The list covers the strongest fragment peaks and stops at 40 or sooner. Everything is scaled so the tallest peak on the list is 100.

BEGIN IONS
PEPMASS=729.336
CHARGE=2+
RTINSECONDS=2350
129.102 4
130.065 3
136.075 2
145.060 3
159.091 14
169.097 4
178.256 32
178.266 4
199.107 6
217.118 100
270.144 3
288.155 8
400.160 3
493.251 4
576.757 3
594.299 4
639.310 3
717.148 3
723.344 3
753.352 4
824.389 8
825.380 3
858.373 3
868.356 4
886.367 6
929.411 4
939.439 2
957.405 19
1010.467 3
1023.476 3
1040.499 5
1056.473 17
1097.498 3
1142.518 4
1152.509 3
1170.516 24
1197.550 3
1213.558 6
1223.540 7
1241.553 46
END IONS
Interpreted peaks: 217.118 = y2 +PT, 288.155 = y3 +A, 1040.499 = y10, 145.060 = b2 +SG, 886.367 = b8, 957.405 = b9 +A, 1056.473 = b10 +V, 1170.516 = b11 +N, 1241.553 = b12 +A, 199.107 = y2-H2O, 270.144 = y3-H2O, 1023.476 = y10-NH3, 400.160 = b4-H2O, 868.356 = b8-H2O, 1152.509 = b11-H2O, 576.757 = b11-H2O²⁺, 1223.540 = b12-H2O, 858.373 = a8, 929.411 = a9, 1142.518 = a11, 1213.558 = a12, 169.097 = int. AP, 159.091 = immonium W
Matches: {"SGSWTETHAVNAPT": "near certain, 99%"}
Mods: none; Bonds covered: 7 of 13; Order not fixed by the main ion series: S1-G2, S3-W4, T5-H8, P13-T14

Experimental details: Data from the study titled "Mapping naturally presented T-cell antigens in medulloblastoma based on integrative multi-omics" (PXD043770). Taxon: Homo sapiens. Immunopeptidomics atlas of medulloblastoma: HLA class I and class II peptides were immunoprecipitated from tumors of patients and sequenced by LC-MS/MS to find tumor-associated antigens, compared against a benign immunopeptidome database and integrated with transcriptomic and epigenetic data. Each tumor gives HLA class I and, for some, class II eluates, often with repeated injections. Sample details: material: brain tumor tissue; clinical group: medulloblastoma; extract: HLA class II immunoprecipitation (Tü39 and L243). The peptides were not produced by a protease digestion step. Mass spectrometer Orbitrap Fusion Lumos, fragmentation HCD.